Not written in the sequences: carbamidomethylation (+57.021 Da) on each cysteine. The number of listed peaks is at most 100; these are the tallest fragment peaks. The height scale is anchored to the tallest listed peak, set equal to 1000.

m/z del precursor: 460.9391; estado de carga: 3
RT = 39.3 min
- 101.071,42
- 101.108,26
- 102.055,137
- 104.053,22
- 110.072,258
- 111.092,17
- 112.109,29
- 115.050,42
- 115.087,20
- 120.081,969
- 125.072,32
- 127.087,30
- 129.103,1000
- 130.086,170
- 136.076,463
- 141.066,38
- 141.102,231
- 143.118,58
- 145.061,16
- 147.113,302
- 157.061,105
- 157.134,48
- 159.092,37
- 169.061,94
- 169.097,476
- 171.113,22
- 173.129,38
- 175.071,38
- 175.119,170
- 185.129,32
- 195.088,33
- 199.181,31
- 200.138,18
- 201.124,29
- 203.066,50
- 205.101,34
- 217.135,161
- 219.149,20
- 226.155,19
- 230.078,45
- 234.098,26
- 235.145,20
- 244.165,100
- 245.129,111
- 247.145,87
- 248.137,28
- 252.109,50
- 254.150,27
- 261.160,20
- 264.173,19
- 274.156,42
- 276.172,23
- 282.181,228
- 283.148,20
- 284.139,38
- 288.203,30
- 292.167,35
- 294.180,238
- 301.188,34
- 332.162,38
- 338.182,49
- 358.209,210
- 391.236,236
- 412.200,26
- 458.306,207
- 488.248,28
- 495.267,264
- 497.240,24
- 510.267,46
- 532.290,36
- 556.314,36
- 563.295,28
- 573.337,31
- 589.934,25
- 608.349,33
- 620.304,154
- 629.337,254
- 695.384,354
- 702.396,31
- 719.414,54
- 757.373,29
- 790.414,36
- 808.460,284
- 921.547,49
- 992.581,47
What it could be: {"KYPAILSIHGGPK": "99%"}
Monoisotopic mass: 1379.7925 Da | Error: +2.1 ppm | Share of listed intensity explained: 45% | Bond coverage: 11 of 12 | Protein match: Peptidase S9 prolyl oligopeptidase (TPE_0725, S6A342) | Protein positions: 425-437
Assigned peaks:
147.11: y1 +K
244.17: y2 +P
301.19: y3 +G
358.21: y4 +G
495.27: y5 +H
248.14: y5++
608.35: y6 +I
695.38: y7 +S
808.46: y8 +L
921.55: y9 +I
992.58: y10 +A
292.17: b2 +KY
573.34: b5 +PAI
129.10: y1-H2O
130.09: y1-NH3
226.16: y2-H2O
274.16: b2-H2O
556.31: b5-NH3
101.11: a1
264.17: a2
252.11: int HGG
282.18: int PAI
332.16: int YPA
338.18: int SIH
110.07: immonium H
136.08: immonium Y

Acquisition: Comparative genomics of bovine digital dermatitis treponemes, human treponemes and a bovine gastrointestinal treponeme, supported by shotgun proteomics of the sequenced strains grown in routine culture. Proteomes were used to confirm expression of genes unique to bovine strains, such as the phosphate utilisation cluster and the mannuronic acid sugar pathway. Sample conditions: organism: Treponema pedis; material: cell pellet. The proteins had been digested by trypsin. Which instrument? Q Exactive.